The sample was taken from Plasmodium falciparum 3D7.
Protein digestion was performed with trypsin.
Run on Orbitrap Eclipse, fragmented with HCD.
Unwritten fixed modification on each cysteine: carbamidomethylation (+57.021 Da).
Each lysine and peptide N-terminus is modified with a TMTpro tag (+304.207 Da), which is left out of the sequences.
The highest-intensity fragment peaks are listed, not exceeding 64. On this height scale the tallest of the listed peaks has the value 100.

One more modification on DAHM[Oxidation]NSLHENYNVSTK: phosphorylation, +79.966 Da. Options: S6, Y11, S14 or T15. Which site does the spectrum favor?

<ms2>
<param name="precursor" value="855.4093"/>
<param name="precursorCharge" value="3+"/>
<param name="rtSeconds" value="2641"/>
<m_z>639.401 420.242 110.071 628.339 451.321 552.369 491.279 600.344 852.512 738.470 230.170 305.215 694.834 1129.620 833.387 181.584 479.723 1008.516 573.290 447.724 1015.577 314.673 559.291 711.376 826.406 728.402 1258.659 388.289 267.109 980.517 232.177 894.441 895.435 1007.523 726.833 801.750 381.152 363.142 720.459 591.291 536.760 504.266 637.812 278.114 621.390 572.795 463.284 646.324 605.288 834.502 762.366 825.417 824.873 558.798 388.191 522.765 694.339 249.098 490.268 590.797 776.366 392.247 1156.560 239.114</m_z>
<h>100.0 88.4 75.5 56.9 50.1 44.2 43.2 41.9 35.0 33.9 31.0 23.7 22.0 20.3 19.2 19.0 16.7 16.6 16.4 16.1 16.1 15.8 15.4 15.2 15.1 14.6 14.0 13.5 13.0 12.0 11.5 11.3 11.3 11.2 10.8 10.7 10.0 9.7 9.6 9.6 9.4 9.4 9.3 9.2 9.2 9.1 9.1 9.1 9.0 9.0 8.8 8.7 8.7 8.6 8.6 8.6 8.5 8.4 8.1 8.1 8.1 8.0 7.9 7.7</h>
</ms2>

The modification sits at S6, so the peptide is DAHM[Oxidation]NS[Phospho]LHENYNVSTK. Evidence: y_6 at 1015.577, y_7 at 1129.620 and y_8 at 1258.659. Fits S6. Does not fit Y11. The evidence from y_3 at 639.401, y_4 at 738.470 and y_5 at 852.512 fits S6 and not S14. Take y_2 at 552.369, y_3 at 639.401 and y_5 at 852.512: this evidence fits S6 and not T15.

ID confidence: 99%
Peak annotations:
- 110.071: immonium H
- 239.114: internal HE-CO
- 249.098: internal HE-H2O
- 267.109: internal HE
- 278.114: internal NY
- 305.215: tag ion
- 314.673: b_3++
- 363.142: internal HEN-H2O
- 381.152: internal HEN
- 388.191: b_4++
- 392.247: a_1
- 420.242: b_1
- 451.321: y_1
- 463.284: a_2
- 479.723: b_6-H3PO4++
- 491.279: b_2
- 552.369: y_2
- 600.344: a_3
- 621.390: y_3-H2O
- 628.339: b_3
- 639.401: y_3
- 711.376: b_4-CH4SO
- 720.459: y_4-H2O
- 738.470: y_4
- 825.417: b_5-CH4SO
- 834.502: y_5-H2O
- 852.512: y_5
- 895.435: y_12++
- 1015.577: y_6
- 1129.620: y_7
- 1258.659: y_8